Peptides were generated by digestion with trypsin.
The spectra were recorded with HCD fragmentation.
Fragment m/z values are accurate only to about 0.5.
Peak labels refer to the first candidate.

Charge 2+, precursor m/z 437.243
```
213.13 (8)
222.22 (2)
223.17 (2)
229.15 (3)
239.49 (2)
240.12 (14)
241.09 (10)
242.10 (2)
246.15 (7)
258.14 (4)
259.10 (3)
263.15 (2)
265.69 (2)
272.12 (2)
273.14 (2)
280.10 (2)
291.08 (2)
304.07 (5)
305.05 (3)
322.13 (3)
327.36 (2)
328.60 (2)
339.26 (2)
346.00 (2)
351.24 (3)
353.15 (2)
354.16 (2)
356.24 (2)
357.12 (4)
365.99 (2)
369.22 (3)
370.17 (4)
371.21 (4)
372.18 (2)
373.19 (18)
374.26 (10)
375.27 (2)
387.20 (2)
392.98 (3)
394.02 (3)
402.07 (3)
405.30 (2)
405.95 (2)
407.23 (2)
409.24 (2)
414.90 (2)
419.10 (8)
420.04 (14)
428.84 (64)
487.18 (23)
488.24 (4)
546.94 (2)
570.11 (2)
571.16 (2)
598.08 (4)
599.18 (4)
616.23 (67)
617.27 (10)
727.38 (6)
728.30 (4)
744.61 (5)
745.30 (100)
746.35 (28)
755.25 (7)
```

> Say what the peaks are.
246.15 [y2 +AR], 487.18 [y4 +LQ], 616.23 [y5 +E], 745.30 [y6 +E], 373.19 [y6²⁺], 258.14 [b2 +KE], 387.20 [b3 +E], 357.12 [y3-NH3], 727.38 [y6-H2O], 240.12 [b2-H2O], 369.22 [b3-H2O], 370.17 [b3-NH3], 488.24 [y4+i], 617.27 [y5+i], 746.35 [y6+i]

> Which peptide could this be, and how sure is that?
KEELQAR
Probability: 99%